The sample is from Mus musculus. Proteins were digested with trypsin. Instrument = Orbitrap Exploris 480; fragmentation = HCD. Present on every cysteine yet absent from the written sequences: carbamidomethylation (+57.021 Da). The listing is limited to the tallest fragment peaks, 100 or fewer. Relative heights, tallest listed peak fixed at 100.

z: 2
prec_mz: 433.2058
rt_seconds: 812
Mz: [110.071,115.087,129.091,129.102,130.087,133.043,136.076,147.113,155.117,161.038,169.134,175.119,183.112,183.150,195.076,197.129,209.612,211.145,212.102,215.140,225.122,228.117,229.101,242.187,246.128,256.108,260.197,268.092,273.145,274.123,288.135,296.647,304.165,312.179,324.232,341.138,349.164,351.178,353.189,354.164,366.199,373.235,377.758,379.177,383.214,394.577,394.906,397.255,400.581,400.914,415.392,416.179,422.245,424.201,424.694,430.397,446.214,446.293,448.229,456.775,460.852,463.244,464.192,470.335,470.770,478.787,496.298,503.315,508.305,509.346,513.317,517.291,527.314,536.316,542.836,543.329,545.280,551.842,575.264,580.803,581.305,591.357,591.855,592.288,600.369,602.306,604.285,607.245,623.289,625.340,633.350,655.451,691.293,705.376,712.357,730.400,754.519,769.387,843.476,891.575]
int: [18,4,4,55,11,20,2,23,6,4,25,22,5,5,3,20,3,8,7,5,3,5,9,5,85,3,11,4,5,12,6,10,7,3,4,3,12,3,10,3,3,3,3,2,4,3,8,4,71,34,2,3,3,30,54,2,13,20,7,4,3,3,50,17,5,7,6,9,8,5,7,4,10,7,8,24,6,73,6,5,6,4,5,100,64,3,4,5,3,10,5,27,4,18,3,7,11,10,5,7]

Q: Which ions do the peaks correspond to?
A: 175.12 y1 +R, 379.18 y3 +GM[Oxidation], 592.29 y5 +NV, 296.65 y5++, 705.38 y6 +L, 353.19 y6++, 274.12 b2 +CL, 691.29 b6, 575.26 y5-NH3, 288.14 y5-NH3++, 256.11 b2-H2O, 133.04 a1, 246.13 a2, 424.20 prec-H2O++, 424.69 prec-NH3++

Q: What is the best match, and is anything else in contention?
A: CLNVGM[Oxidation]R (fairly confident, 85%)
Likely co-fragmented peptide: VPPNHVGKPLLK, 3+, precursor 433.60. Ions: 147.11 y1, 197.13 b2, 260.20 y2, 470.34 y4, 655.45 y6, 754.52 y7, 891.58 y8